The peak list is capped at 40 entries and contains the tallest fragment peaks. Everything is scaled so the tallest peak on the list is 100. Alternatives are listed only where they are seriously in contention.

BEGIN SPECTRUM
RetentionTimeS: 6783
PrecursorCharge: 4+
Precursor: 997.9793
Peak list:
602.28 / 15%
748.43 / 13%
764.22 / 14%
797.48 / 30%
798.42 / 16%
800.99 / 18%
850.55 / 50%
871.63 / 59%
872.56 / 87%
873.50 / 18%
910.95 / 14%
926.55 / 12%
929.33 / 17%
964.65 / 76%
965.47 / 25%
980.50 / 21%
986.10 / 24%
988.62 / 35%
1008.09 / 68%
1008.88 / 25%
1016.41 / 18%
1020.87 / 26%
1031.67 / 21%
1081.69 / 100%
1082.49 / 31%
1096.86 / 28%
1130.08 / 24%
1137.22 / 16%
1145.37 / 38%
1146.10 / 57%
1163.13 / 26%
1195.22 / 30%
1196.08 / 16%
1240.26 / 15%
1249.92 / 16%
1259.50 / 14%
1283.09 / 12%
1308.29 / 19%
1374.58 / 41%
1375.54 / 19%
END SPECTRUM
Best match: [+43.0058]-VTC[+57.0215]VVVDISKDDPEVQFSWFVDDVEVHTAQTQPR - 80%
Observed mass: 3987.888 Da
Interpreted peaks: 748.43 y13++, 871.63 y15++, 964.65 y16++, 1008.09 y17++, 1081.69 y18++, 1145.37 y19++, 764.22 y19+++, 1195.22 y20++, 797.48 y20+++, 1308.29 y22++, 872.56 y22+++, 910.95 y23+++, 1130.08 y29+++, 1163.13 y30+++, 1283.09 y33+++, 602.28 b5, 929.33 b8, 1016.41 b9, 1374.58 b12, 800.99 b14++, 850.55 b15++, 1031.67 b18++, 1240.26 b32+++, 1259.50 b11 or y21++, 1375.54 b12 M+1

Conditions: The digestion used trypsin. Instrument used: Orbitrap Fusion. Fragmentation used: CID. Fragment tolerance: 0.5 m/z.